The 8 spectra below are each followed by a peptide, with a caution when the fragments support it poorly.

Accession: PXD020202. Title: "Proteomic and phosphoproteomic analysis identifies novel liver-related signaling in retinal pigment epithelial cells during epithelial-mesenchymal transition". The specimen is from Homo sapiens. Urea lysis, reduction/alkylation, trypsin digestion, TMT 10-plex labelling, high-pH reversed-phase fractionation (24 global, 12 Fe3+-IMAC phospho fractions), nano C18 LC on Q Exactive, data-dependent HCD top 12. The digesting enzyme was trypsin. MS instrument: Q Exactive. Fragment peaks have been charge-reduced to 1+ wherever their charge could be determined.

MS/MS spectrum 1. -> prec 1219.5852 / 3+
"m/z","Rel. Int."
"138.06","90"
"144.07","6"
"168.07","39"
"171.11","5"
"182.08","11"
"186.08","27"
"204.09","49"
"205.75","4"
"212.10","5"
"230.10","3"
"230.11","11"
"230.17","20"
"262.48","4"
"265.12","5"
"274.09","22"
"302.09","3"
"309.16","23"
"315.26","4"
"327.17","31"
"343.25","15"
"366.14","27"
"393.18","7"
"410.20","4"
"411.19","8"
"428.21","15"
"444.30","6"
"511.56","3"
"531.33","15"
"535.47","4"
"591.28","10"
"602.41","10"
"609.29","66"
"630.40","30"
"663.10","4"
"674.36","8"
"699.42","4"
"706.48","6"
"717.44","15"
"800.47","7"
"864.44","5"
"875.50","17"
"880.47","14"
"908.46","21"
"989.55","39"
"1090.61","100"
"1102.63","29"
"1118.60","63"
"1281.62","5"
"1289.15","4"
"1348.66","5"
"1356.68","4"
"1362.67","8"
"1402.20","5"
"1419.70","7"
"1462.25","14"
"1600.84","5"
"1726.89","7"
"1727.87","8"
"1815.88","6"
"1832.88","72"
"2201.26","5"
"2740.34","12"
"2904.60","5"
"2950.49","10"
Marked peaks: 182.08 = y1; 230.17 = cleaved tag; 265.12 = y2-H2O; 309.16 = PTQ-H2O internal; 315.26 = a1; 327.17 = PTQ internal; 343.25 = b1; 393.18 = y3-H2O; 411.19 = y3; 428.21 = PTQT internal; 444.30 = b2; 531.33 = b3; 591.28 = y5-H2O; 602.41 = a4; 609.29 = y5; 630.40 = b4; 674.36 = PPPRPE internal; 699.42 = b5-H2O; 717.44 = b5; 800.47 = b6-H2O; 875.50 = b7; 989.55 = b8; 1102.63 = b9; 1289.15 = b22-H3PO4²⁺; 1726.89 = y15; 1832.88 = b15-H3PO4; 2740.34 = b23-H3PO4; 2950.49 = b25-H3PO4
Possible identities:
- (+229.16)-ITSVSTGNLC(+57.02)TEEQT(+79.97)PPPRPEAYPIPTQTY, probability 70%
- (+229.16)-ITSVSTGNLC(+57.02)T(+79.97)EEQTPPPRPEAYPIPTQTY, probability 20%
Too few site-determining ions to place the modification firmly.
Species: Homo sapiens

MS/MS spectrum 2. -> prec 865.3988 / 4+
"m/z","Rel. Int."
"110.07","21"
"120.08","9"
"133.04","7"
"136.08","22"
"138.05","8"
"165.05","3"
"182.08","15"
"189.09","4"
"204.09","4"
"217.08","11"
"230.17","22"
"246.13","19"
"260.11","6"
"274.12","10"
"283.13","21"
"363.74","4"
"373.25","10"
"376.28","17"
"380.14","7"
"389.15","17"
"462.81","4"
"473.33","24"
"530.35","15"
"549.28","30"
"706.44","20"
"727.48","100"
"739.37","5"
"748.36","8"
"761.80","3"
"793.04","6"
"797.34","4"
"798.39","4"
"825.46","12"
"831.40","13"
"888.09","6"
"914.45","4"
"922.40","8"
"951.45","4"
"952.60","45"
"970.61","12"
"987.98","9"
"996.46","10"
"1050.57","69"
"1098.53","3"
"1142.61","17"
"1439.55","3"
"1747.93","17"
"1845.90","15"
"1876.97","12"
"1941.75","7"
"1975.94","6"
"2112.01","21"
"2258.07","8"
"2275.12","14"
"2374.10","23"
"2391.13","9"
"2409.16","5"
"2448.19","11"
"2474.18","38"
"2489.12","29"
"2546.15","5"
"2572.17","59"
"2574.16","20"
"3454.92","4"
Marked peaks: 110.07 = Imm-H; 120.08 = Imm-F; 133.04 = Imm-C(cam); 136.08 = Imm-Y; 182.08 = y1; 189.09 = DT-CO internal; 217.08 = DT internal; 230.17 = cleaved tag; 246.13 = C(+57.02)L-CO internal; 260.11 = VC(+57.02) internal; 274.12 = C(+57.02)L internal; 283.13 = y2; 380.14 = y3-H2O; 389.15 = C(+57.02)LD internal; 727.48 = b3-H3PO4; 825.46 = b3; 914.45 = b12-H2O²⁺; 952.60 = b5-H3PO4; 987.98 = b13²⁺; 1050.57 = b5; 1747.93 = b12-H3PO4; 1845.90 = b12; 1876.97 = b13-H3PO4; 2112.01 = b14; 2374.10 = b16; 2391.13 = b17-H3PO4; 2489.12 = b17; 2572.17 = b18-H2O
Possible identities:
- (+229.16)-AK(+229.16)S(+79.97)PQPPVEEEDEHFDDTVVC(+57.02)LDTY, probability 90%
Precursor mass error: -0.5 ppm
Matched intensity: 63%
Species: Homo sapiens

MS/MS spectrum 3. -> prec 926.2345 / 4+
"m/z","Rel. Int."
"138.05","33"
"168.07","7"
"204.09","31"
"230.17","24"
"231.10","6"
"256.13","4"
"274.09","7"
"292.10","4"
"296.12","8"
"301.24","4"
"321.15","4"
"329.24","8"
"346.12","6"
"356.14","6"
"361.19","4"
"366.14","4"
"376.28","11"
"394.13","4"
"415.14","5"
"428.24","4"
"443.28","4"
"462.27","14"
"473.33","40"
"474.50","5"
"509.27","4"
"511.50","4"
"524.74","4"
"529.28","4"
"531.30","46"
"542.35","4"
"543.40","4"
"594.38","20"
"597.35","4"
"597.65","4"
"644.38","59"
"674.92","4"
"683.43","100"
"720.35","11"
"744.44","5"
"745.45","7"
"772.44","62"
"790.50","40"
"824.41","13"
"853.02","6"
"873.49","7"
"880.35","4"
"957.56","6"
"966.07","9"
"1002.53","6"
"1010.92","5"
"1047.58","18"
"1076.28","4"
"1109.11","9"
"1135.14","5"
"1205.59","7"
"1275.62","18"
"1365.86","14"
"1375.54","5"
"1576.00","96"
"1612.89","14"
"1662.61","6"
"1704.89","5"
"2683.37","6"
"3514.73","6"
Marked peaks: 230.17 = cleaved tag; 231.10 = TE internal; 346.12 = TED internal; 356.14 = PEE internal; 531.30 = b3; 644.38 = b4; 674.92 = y8-NH3²⁺; 683.43 = y8²⁺; 744.44 = a5; 772.44 = b5; 853.02 = y11²⁺; 873.49 = b6; 957.56 = y13-NH3²⁺; 966.07 = y13²⁺; 1002.53 = b7; 1275.62 = b10; 1365.86 = y8; 1576.00 = y10; 2683.37 = y20-NH3
Possible identities:
- (+229.16)-ETAIQTEDSAISES(+79.97)PEEPLPNLK(+229.16)PK(+229.16)PN, probability 65%
- (+229.16)-ETAIQTEDSAIS(+79.97)ESPEEPLPNLK(+229.16)PK(+229.16)PN, probability 20%
Too few site-determining ions to place the modification firmly.
Species: Homo sapiens

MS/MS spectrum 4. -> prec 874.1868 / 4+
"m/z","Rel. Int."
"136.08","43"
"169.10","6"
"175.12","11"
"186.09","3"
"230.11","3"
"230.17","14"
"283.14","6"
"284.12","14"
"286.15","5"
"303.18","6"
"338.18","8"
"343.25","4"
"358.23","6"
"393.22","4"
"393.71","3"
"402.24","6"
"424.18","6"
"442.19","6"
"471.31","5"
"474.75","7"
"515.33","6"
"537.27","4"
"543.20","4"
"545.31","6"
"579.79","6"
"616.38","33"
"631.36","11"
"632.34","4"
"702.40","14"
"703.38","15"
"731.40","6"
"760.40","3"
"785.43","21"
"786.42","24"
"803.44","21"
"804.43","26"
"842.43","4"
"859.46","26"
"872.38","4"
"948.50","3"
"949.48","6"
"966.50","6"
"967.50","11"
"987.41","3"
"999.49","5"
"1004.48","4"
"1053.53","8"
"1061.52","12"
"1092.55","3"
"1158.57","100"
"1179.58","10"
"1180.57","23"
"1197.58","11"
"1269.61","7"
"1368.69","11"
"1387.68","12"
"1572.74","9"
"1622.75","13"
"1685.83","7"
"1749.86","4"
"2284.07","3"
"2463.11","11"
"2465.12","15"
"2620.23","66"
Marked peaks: 136.08 = Imm-Y; 169.10 = AP internal; 175.12 = y1; 186.09 = GQ internal; 230.11 = QT internal; 230.17 = cleaved tag; 284.12 = PAN(+0.98) internal; 286.15 = y2-NH3; 303.18 = y2; 343.25 = b1; 402.24 = y3; 442.19 = PAN(+0.98)SA internal; 515.33 = y4; 543.20 = PSDQD internal; 579.79 = y10²⁺; 616.38 = y5; 631.36 = b4; 702.40 = b5; 731.40 = y6; 785.43 = b6-H2O; 786.42 = b6-NH3; 803.44 = b6; 842.43 = y7-NH3; 859.46 = y7; 948.50 = b7-H2O; 949.48 = b7-NH3; 966.50 = b7; 1053.53 = b8; 1061.52 = y9; 1092.55 = b9-H2O; 1158.57 = y10; 1179.58 = b10-H2O; 1180.57 = b10-NH3; 1197.58 = b10; 1269.61 = y11-NH3; 1387.68 = y12; 1572.74 = y14; 1685.83 = y15
Possible identities:
- (+229.16)-ISNSATYSGSVAPAN(+0.98)SALGQTQPSDQDTLVQR, probability 60%
- something else, probability 40%

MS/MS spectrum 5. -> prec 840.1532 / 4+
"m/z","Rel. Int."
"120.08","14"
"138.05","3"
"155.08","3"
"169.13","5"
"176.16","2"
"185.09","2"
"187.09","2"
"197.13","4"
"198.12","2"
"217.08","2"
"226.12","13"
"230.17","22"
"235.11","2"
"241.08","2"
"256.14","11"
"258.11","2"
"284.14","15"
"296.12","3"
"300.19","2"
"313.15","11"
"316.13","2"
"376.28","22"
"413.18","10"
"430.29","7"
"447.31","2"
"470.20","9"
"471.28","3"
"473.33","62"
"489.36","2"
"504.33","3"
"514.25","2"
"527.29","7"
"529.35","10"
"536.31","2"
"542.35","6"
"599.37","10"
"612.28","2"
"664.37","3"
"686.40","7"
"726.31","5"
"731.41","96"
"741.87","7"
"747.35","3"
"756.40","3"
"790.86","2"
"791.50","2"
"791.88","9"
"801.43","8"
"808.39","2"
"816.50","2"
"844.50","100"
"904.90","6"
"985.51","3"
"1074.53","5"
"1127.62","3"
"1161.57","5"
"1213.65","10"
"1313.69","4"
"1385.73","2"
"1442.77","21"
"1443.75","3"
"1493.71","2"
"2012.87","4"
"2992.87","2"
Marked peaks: 120.08 = Imm-F; 185.09 = SP internal; 198.12 = PQ-CO internal; 217.08 = SE internal; 226.12 = PQ internal; 230.17 = cleaved tag; 235.11 = SF internal; 256.14 = PW-CO internal; 258.11 = EGA internal; 284.14 = PW internal; 300.19 = y4-H3PO4²⁺; 313.15 = PQS internal; 316.13 = WE internal; 376.28 = y1; 413.18 = PWE internal; 430.29 = b2; 470.20 = PWEG internal; 473.33 = y2; 529.35 = b3; 542.35 = y3-H3PO4; 599.37 = y4-H3PO4; 612.28 = PWEGAA internal; 686.40 = y5-H3PO4; 731.41 = b5; 801.43 = y6-H3PO4; 816.50 = a6; 844.50 = b6; 1074.53 = y9-H3PO4; 1127.62 = b8; 1161.57 = y10-H3PO4; 1313.69 = b10
Possible identities:
- (+229.16)-SLVSDLPWEGAAPQSPSFSGSEDSGS(+79.97)PK(+229.16), probability 99%
Precursor mass error: -0.6 ppm
Matched intensity: 78%
Species: Homo sapiens

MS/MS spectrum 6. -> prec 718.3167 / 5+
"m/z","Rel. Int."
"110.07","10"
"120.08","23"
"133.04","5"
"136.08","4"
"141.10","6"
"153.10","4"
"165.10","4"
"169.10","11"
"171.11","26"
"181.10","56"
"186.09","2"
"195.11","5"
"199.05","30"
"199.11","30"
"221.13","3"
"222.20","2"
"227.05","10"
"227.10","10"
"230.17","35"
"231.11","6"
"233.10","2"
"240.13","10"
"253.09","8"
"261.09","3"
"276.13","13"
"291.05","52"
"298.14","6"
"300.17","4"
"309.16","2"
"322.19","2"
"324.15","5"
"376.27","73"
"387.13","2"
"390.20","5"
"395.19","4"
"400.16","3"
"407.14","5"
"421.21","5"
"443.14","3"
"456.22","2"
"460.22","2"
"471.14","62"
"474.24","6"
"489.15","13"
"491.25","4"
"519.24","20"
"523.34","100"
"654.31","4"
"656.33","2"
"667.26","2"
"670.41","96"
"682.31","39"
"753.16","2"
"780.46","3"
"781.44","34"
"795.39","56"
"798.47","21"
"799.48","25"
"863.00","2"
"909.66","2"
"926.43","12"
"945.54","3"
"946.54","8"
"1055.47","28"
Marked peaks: 110.07 = Imm-H; 133.04 = Imm-C(cam); 136.08 = Imm-Y; 230.17 = cleaved tag; 390.20 = b1; 491.25 = a2; 519.24 = b2; 654.31 = a3; 682.31 = b3; 795.39 = b4; 926.43 = b5; 1055.47 = b6
Possible identities:
- (+229.16)-C(+57.02)EYLMELMTPAAC(+57.02)PEPPPEAPTEDDHDEL picked at isotope +1, probability 60%
- something else, probability 40%

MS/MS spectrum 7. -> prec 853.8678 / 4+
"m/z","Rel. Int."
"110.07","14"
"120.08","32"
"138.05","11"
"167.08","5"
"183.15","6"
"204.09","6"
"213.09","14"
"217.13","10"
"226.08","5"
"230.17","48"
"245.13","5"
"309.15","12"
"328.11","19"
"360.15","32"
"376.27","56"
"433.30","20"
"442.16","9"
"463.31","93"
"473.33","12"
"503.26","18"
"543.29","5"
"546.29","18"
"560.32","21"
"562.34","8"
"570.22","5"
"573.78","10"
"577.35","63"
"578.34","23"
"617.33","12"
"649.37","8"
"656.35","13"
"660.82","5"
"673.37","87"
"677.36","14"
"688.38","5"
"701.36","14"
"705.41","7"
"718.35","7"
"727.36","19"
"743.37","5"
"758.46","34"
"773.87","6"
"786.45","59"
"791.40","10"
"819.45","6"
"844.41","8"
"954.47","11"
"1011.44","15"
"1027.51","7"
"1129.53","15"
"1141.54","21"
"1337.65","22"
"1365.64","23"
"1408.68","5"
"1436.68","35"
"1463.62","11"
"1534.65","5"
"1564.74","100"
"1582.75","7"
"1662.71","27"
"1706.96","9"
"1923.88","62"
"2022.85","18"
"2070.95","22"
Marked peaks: 110.07 = Imm-H; 120.08 = Imm-F; 230.17 = cleaved tag; 328.11 = PDD internal; 360.15 = PFD internal; 376.27 = y1; 442.16 = PDDN internal; 463.31 = y2; 546.29 = b3; 560.32 = y3-NH3; 570.22 = PDDNQ internal; 573.78 = y8²⁺; 577.35 = y3; 617.33 = b4; 688.38 = y4-NH3; 705.41 = y4; 743.37 = b6-H3PO4; 819.45 = y5; 844.41 = b7-H3PO4; 1011.44 = b17-H3PO4²⁺; 1129.53 = y8-NH3; 1463.62 = b12-H3PO4; 1534.65 = b13-H3PO4; 1662.71 = b14-H3PO4
Possible identities:
- (+229.16)-MGQAGS(+79.97)TISN(+0.98)S(+79.97)HAQPFDFPDDNQNSK(+229.16), probability 85%
- something else, probability 15%
Precursor mass error: -3.0 ppm
Matched intensity: 41%
Species: Homo sapiens

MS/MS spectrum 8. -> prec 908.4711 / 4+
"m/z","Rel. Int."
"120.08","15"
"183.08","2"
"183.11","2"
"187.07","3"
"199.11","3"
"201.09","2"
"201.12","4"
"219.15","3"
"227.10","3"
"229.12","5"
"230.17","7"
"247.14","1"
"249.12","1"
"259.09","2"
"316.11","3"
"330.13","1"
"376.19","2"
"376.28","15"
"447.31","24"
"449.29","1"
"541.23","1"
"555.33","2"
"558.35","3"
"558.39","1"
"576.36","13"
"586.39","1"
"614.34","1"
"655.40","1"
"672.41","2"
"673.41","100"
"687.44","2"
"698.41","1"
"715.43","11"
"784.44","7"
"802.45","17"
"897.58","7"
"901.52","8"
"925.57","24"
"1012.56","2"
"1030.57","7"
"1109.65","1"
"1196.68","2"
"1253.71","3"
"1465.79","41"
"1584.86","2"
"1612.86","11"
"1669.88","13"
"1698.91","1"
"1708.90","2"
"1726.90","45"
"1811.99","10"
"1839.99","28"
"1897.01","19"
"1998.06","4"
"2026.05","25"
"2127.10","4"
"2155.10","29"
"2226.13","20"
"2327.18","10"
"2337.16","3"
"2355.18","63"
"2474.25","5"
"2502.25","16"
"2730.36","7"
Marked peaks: 120.08 = Imm-F; 183.08 = EA-H2O internal; 183.11 = SL-H2O internal; 187.07 = GE internal; 199.11 = EP-CO internal; 201.09 = EA internal; 201.12 = SL internal; 219.15 = FV-CO internal; 227.10 = EP internal; 229.12 = VE internal; 230.17 = cleaved tag; 247.14 = FV internal; 259.09 = EE internal; 316.11 = GEE internal; 330.13 = EEA internal; 376.19 = EFV internal; 376.28 = y1; 447.31 = y2; 541.23 = PSSGPD internal; 555.33 = b8²⁺; 558.35 = y3-H2O; 558.39 = a3; 576.36 = y3; 586.39 = b3; 655.40 = y4-H2O; 673.41 = y4; 687.44 = a4; 698.41 = b4-NH3; 715.43 = b4; 784.44 = y5-H2O; 802.45 = y5; 897.58 = a6; 901.52 = y6; 925.57 = b6; 1012.56 = y7-H2O; 1030.57 = y7; 1109.65 = b8; 1196.68 = b9; 1253.71 = b10; 1465.79 = b12; 1584.86 = a13; 1612.86 = b13; 1669.88 = b14; 1698.91 = a15; 1708.90 = b15-H2O; 1726.90 = b15; 1811.99 = a16; 1839.99 = b16; 1897.01 = b17; 1998.06 = a18; 2026.05 = b18; 2127.10 = a19; 2155.10 = b19; 2226.13 = b20; 2327.18 = a21; 2337.16 = b21-H2O; 2355.18 = b21; 2474.25 = a22; 2502.25 = b22; 2730.36 = b24
Possible identities:
- (+229.16)-RSLEPLPSSGPDFGGLGEEAEFVEVEPEAK(+229.16), probability 99%
Precursor mass error: +1.3 ppm
Matched intensity: 99%
Species: Homo sapiens